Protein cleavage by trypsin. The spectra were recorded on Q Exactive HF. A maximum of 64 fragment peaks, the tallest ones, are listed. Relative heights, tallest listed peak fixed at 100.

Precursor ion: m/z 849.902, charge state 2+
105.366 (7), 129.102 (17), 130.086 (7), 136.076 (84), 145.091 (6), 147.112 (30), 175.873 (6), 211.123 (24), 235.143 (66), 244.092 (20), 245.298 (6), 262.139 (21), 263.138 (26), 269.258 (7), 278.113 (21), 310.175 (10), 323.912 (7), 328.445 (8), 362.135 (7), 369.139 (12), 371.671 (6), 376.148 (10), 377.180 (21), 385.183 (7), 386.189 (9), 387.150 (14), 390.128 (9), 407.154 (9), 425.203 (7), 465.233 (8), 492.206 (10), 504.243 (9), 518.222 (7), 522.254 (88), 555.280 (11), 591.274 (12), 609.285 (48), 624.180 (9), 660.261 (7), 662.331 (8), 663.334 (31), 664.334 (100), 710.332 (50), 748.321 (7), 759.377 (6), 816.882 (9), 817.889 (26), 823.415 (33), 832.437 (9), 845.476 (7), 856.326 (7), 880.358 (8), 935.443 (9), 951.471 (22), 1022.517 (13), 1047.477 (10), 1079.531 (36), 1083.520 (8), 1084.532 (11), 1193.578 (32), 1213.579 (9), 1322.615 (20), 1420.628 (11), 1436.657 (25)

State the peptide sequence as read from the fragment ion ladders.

Neutral precursor mass: 1697.789 Da, from m/z 849.902 at charge 2+.

y series, reading in from the C-terminus, initial value water plus a proton (19.018):
y1 147.112: +128.094 = K
y2 262.139: +115.027 = D
y3 425.203: +163.064 = Y
y4 522.254: +97.051 = P
y5 609.285: +87.031 = S
y6 710.332: +101.047 = T
y7 823.415: +113.083 = L/I
y8 951.471: +128.056 = Q
y9 1022.517: +71.046 = A
y10 1079.531: +57.014 = G
y11 1193.578: +114.047 = N
y12 1322.615: +129.037 = E
y13 1436.657: +114.042 = N
From the final y ion to the full peptide (MH+): 262.14 = a gap (could be V + Y, in either order)

b-ion series, N-terminus onward, starting at 1.007 (a proton):
b2 263.138: +262.131 = a gap (could be V + Y, in either order)
b3 377.180: +114.042 = N
b ion 748.321: +371.141 = a gap (residues unknown)

Partial sequence: <262.131>NENGAQLTSPYDK. Leu and Ile weigh the same, so both are written L.

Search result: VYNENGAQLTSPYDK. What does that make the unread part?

The gap of 262.131 is VY, calculated 262.132.
Peptide mass: 1697.790 Da (calculated).

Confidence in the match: 99%
Fragment matches: 522.254 y4; 136.076 Imm-Y; 235.143 a2; 710.332 y6; 609.285 y5; 1079.531 y10; 823.415 y7; 1193.578 y11; 147.112 y1; 263.138 b2; 1436.657 y13; 951.471 y8; 262.139 y2; 377.180 b3; 278.113 internal YN; 1322.615 y12; 244.092 internal NE; 129.102 y1-H2O; 1022.517 y9; 591.274 y5-H2O; 1420.628 b13-NH3; 376.148 internal PYD; 504.243 y4-H2O; 407.154 internal YNE; 130.086 y1-NH3; 748.321 b7; 660.261 b6-NH3; 425.203 y3